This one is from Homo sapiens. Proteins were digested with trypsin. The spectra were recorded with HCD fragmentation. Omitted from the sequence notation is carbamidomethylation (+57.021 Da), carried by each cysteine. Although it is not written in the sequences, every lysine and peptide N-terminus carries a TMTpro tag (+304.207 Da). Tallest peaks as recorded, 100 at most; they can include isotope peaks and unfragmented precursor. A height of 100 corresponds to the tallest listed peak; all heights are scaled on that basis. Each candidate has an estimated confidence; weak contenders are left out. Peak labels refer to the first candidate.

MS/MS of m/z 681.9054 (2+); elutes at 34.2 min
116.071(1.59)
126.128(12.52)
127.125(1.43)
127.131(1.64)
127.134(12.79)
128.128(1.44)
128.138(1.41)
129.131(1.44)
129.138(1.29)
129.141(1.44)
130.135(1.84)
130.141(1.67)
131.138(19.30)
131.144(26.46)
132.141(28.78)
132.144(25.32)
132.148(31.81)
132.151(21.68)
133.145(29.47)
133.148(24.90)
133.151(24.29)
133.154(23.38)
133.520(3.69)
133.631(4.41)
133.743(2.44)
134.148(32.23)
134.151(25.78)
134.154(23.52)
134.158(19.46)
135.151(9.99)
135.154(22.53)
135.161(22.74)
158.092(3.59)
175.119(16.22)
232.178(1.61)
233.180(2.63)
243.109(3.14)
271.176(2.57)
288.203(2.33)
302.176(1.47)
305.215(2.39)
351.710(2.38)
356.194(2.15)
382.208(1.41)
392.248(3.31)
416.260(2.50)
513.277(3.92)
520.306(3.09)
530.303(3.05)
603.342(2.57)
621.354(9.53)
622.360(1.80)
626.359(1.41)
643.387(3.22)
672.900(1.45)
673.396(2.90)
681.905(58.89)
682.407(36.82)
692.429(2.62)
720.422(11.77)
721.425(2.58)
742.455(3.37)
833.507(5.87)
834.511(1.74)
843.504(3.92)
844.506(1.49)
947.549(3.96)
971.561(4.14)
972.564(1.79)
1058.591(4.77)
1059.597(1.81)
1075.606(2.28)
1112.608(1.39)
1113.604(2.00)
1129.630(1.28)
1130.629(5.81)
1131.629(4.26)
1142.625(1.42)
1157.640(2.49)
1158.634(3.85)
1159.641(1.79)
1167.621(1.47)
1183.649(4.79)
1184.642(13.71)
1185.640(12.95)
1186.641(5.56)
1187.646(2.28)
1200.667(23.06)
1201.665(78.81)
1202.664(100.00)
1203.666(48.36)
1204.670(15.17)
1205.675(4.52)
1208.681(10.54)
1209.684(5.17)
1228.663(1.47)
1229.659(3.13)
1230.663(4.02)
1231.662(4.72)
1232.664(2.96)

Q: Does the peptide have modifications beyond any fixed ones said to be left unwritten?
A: None.

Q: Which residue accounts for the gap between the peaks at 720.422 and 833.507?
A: It works out to 113.085, which fits leucine or isoleucine (L/I) (residue mass 113.084).

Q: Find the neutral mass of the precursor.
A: Applying (m/z − 1.00728) × 2 yields 1361.796 Da.

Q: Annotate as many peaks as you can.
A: 175.119 y_1 +R, 288.203 y_2 +L, 416.260 y_3 +Q, 530.303 y_4 +N, 643.387 y_5 +L, 742.455 y_6 +V, 843.504 y_7 +T, 971.561 y_8 +Q, 392.248 b_1 +S, 520.306 b_2 +Q, 621.354 b_3 +T, 720.422 b_4 +V, 833.507 b_5 +L, 947.549 b_6 +N, 1075.606 b_7 +Q, 158.092 y_1-NH3, 271.176 y_2-NH3, 513.277 y_4-NH3, 626.359 y_5-NH3, 603.342 b_3-H2O, 1058.591 b_7-NH3, 692.429 a_4, 672.900 precursor-H2O 2+, 673.396 precursor-NH3 2+, 681.905 precursor 2+, 356.194 internal-LNQ, 305.215 tag ion, 126.128 reporter ion, 127.125 reporter ion, 127.131 reporter ion, 127.134 reporter ion, 128.128 reporter ion, 128.138 reporter ion, 129.131 reporter ion, 129.138 reporter ion, 129.141 reporter ion, 130.135 reporter ion, 130.141 reporter ion, 131.138 reporter ion, 131.144 reporter ion, 132.141 reporter ion, 132.144 reporter ion, 132.148 reporter ion, 132.151 reporter ion, 133.145 reporter ion, 133.148 reporter ion, 133.151 reporter ion, 133.154 reporter ion, 134.148 reporter ion, 134.151 reporter ion, 134.154 reporter ion, 134.158 reporter ion, 135.151 reporter ion, 135.154 reporter ion, 135.161 reporter ion, 622.360 b_3 13C, 682.407 precursor 2+ 13C, 721.425 b_4 13C, 834.511 b_5 13C, 844.506 y_7 13C, 972.564 y_8 13C, 1059.597 b_7-NH3 13C

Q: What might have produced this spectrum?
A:
#1 SQTVLNQLR [99%]

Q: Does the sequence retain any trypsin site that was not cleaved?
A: No missed cleavages.

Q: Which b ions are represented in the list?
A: b1, b2, b3, b4, b5, b6 and b7.

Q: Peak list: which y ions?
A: y1, y2, y3, y4, y5, y6, y7 and y8.